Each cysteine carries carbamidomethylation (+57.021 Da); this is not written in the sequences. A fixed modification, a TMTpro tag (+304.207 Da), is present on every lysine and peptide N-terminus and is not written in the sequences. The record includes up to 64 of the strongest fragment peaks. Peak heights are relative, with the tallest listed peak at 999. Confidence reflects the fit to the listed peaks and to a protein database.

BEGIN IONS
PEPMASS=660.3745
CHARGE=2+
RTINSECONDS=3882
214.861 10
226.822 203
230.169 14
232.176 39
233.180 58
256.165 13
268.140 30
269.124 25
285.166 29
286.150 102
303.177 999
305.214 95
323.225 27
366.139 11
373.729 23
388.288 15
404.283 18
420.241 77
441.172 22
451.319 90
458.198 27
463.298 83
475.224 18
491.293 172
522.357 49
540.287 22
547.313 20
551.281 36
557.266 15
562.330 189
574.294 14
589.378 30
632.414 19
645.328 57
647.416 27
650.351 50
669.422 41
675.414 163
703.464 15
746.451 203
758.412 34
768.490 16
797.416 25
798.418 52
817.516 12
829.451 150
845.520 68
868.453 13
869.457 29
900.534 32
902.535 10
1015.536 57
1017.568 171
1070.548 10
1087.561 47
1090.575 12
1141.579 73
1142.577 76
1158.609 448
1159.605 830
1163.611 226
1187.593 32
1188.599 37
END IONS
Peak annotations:
  303.177 y2
  475.224 y4
  574.294 y5
  645.328 y6
  758.412 y7
  829.451 y8
  491.293 b1
  562.330 b2
  675.414 b3
  746.451 b4
  845.520 b5
  902.535 b6
  1017.568 b7
  285.166 y2-H2O
  286.150 y2-NH3
  458.198 y4-NH3
  557.266 y5-NH3
  463.298 a1
  647.416 a3
  256.165 AIA internal
  305.214 whole tag
Ranking:
#1 WAIAVGDQR | 99%
PTMs: only the fixed ones
Formula: C53[13C]7H95N15[15N]2O16
Calculated mass: 1318.7318 Da
Precursor mass error: +2.0 ppm
Bonds covered: 7 of 8
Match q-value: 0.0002
Measured neutral mass: 1318.734 Da
Residues whose order the peaks leave open: Q8-R9

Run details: The digesting enzyme was trypsin. The measurements were made on Orbitrap Fusion Lumos.